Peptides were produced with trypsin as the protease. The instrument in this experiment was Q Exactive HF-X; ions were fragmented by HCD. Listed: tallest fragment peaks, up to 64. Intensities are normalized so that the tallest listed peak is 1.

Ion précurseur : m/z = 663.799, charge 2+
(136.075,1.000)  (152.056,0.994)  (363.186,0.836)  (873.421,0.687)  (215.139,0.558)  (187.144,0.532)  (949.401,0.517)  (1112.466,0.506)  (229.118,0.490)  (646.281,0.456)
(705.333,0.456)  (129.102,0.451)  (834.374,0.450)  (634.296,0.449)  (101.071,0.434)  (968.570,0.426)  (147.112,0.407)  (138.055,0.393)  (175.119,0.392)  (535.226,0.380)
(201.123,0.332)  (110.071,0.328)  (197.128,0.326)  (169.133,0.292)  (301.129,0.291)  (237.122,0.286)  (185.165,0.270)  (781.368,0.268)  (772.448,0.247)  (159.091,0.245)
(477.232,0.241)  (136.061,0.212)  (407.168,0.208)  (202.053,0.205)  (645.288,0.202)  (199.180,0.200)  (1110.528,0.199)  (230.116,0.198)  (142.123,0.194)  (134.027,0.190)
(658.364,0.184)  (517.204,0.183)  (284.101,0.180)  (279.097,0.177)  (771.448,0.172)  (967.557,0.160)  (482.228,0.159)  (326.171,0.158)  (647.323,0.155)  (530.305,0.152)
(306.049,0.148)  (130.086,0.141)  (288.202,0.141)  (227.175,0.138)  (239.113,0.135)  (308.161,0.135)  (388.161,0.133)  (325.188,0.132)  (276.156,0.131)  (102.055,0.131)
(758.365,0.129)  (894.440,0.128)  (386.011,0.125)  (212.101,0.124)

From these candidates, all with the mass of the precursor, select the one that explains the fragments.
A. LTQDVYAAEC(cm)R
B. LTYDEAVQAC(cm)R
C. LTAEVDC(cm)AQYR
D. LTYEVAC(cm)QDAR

B fits best. Series b and y, matched ions: 3 for A, 9 for B, 4 for C and 4 for D.

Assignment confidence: 90%
Annotated peaks:
y1 175.119
y3 407.168
y4 535.226
y5 634.296
y6 705.333
y7 834.374
y8 949.401
y9 1112.466
b2 215.139
b2-H2O 197.128
a2 187.144
immonium Q 101.071
immonium E 102.055
immonium Y 136.075